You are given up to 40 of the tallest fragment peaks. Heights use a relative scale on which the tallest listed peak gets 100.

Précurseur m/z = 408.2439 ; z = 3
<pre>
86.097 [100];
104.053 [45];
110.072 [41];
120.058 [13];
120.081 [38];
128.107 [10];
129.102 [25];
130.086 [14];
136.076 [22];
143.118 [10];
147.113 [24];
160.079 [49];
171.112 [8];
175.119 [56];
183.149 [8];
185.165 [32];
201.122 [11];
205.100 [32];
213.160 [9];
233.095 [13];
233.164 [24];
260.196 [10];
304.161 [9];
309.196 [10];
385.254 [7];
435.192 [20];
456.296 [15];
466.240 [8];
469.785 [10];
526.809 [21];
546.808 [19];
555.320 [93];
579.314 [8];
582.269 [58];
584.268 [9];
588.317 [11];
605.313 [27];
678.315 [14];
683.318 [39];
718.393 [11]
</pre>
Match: LGNFHLRPLR
Posterior probability: 0.99
PTMs: none | Error: +0.3 ppm | Cleavages seen: 5 of 9 | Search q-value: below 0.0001 | Protein: Mitotic interactor and substrate of PLK1 (Misp, Q9D279) | Organism: Mus musculus | Neutral mass: 1221.710 Da
What each peak is: imm. L/I (86.097), y9²⁺ (555.320), y1 (175.119), imm. H (110.072), imm. F (120.081), y8²⁺ (526.809), y9-NH3²⁺ (546.808), a2 (143.118), y7²⁺ (469.785), b2 (171.112), y3 (385.254)

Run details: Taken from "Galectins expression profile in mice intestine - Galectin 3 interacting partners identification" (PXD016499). Taxon: Mus musculus. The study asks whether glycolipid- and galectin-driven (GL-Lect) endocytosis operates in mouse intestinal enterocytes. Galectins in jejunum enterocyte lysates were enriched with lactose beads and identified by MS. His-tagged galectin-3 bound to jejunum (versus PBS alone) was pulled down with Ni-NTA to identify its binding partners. Sample conditions: strain: C57BL/6; material: jejunum enterocytes. Protein cleavage by trypsin. Precursor fragmentation: HCD.